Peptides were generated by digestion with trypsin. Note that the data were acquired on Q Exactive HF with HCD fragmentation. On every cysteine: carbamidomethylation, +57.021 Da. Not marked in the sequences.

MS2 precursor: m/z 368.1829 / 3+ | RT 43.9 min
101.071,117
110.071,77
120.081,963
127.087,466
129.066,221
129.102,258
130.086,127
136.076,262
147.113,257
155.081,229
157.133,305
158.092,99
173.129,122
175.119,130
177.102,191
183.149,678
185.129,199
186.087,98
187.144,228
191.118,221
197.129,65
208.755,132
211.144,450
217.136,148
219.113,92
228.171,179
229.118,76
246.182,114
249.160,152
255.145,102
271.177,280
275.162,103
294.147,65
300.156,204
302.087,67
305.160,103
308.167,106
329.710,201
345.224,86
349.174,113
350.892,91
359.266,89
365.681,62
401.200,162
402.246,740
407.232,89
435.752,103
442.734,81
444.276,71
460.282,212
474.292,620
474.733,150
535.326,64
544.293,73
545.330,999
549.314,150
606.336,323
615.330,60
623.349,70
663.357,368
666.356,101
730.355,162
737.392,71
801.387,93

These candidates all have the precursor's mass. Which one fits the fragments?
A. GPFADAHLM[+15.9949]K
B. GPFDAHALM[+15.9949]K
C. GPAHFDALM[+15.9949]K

Which one? A, GPFADAHLM[+15.9949]K. Matched b and y ions: 12 for A, 9 for B and 5 for C.

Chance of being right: 99%
Interpreted peaks: {"y(1)": 147.113, "y(2)": 294.147, "y(3)": 407.232, "y(4)": 544.293, "y(5)": 615.330, "y(5)^2": 308.167, "y(6)": 730.355, "y(6)^2": 365.681, "y(7)": 801.387, "y(7)^2": 401.200, "y(8)^2": 474.733, "y(9)^3": 349.174, "b(2)": 155.081, "y(1)-H2O": 129.102, "y(1)-NH3": 130.086, "y(6)-CH4SO": 666.356, "y(7)-CH4SO": 737.392, "y(8)-CH4SO^2": 442.734, "a(2)": 127.087, "immonium H": 110.071, "immonium F": 120.081}